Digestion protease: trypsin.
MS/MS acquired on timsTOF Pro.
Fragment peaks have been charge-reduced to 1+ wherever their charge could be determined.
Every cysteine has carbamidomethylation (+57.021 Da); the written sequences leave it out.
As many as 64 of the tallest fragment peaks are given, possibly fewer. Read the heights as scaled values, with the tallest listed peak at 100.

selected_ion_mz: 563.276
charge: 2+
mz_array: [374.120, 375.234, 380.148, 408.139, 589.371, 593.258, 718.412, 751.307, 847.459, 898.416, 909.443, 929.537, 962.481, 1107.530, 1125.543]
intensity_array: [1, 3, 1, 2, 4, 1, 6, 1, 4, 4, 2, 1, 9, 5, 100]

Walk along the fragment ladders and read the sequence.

For precursor m/z 563.276 and charge 2+: neutral mass 1124.537 Da.

y series, read from the C-terminus, beginning at water plus a proton (19.018):
y(n) 375.234: +356.216 = a gap of unknown composition
y(n) 589.371: +214.137 = a gap that could be L/I + T
y(n) 718.412: +129.041 = E
y(n) 847.459: +129.047 = E
y(n) 962.481: +115.022 = D
Gap between the last y ion and the whole peptide (MH+): 163.06 = Y

b series, reading in from the N-terminus, initial value a proton (1.007):
b(n) 408.139: +407.132 = a gap of unknown composition
b(n) 751.307: +343.168 = a gap of unknown composition
From the last b ion up to MH+ less water: 356.23 = a gap of unknown composition

Combined: YDEE<214.137><356.216>. These steps give only the mass of each gap.

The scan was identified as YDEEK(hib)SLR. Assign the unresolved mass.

214.137 Da is K(hib), whose residues add up to 214.132.
356.216 Da is SLR, whose residues add up to 356.217.
Total: 1124.535 Da calculated, 1124.537 Da from the precursor.

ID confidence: fairly high
Fragment annotation:
  1125.54 parent
  962.48 y7
  718.41 y5
  847.46 y6
  589.37 y4
  375.23 y3
  408.14 b3
  380.15 a3
  751.31 b5
  374.12 int(DEE)